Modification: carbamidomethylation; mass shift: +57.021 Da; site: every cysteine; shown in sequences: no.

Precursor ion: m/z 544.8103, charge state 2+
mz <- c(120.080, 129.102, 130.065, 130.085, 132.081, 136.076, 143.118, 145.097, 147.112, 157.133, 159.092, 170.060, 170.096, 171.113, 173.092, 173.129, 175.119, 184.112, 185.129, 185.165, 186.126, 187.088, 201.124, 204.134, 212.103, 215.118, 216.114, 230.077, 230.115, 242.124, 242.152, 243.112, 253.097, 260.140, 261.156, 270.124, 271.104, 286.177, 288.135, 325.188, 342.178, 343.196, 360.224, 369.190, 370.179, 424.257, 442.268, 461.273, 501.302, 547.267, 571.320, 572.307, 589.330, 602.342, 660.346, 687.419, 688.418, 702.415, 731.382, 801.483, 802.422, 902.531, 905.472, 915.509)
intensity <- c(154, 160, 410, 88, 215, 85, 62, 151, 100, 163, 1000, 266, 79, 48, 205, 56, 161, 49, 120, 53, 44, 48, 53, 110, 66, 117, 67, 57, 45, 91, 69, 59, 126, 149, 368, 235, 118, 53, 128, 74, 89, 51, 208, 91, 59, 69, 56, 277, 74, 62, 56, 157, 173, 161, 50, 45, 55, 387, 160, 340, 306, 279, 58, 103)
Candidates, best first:
- WTVLQTVGGK, very strong, 99%
Elemental formula: C50H81N13O14
Calculated mass: 1087.6026 Da
Share of listed intensity explained: 52%
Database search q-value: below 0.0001
Taxon: Cupriavidus metallidurans
Residues the ladder does not order: none
Peak identities: 129.102 is y1-18 | 130.085 is y1-17 | 147.112 is y1 | 159.092 is imm W | 173.129 is TV-28 internal | 186.126 is y2-18 | 201.124 is TV internal | 204.134 is y2 | 212.103 is QT-18 internal | 230.115 is QT internal | 242.152 is LQ internal | 260.140 is a2 | 261.156 is y3 | 270.124 is b2-18 | 288.135 is b2 | 343.196 is y4-17 | 360.224 is y4 | 369.190 is b3-18 | 442.268 is TVLQ internal | 461.273 is y5 | 571.320 is y6-18 | 572.307 is y6-17 | 589.330 is y6 | 702.415 is y7 | 801.483 is y8 | 902.531 is y9

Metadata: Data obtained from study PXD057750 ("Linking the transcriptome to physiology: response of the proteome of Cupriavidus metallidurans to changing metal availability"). The biological source of the sample is Cupriavidus metallidurans CH34. Protease used: trypsin. The instrument in this experiment was Orbitrap Exploris 480; ions were fragmented by HCD.